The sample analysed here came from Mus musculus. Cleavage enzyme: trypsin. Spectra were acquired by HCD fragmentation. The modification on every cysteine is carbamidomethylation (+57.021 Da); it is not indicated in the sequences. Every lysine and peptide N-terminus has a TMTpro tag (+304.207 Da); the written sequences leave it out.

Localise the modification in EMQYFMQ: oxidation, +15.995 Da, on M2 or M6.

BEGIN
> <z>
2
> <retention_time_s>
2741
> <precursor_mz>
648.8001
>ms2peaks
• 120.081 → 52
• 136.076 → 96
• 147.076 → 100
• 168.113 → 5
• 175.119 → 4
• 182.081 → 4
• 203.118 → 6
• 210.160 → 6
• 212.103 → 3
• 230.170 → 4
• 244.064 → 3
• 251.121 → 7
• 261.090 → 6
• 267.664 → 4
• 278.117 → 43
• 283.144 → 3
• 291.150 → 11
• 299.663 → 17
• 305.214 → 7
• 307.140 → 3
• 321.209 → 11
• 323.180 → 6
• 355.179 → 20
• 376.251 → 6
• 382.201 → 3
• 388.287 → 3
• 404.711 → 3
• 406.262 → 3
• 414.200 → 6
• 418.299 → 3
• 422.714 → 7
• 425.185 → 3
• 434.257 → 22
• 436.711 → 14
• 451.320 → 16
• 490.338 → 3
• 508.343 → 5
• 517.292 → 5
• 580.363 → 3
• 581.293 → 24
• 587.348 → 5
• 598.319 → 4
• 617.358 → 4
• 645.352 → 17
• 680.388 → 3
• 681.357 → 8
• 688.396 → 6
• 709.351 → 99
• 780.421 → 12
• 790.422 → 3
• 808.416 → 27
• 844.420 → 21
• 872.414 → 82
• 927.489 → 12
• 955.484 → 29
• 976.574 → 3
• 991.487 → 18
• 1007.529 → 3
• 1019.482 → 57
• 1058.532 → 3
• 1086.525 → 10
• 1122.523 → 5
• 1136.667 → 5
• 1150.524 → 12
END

The fragment evidence, b3 at 709.351, b4 at 872.414 and b5 at 1019.482, agrees with M2 but not with M6. The modification is on M2: EM[Oxidation]QYFMQ.

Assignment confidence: secure
Labelled peaks:
* 147.076 = y1
* 278.117 = y2
* 425.185 = y3
* 434.257 = b1
* 581.293 = b2
* 709.351 = b3
* 872.414 = b4
* 1019.482 = b5
* 1150.524 = b6
* 261.090 = y2-17
* 517.292 = b2-64
* 645.352 = b3-64
* 808.416 = b4-64
* 955.484 = b5-64
* 1086.525 = b6-64
* 406.262 = a1
* 681.357 = a3
* 844.420 = a4
* 991.487 = a5
* 1122.523 = a6
* 120.081 = imm F
* 136.076 = imm Y
* 305.214 = cleaved tag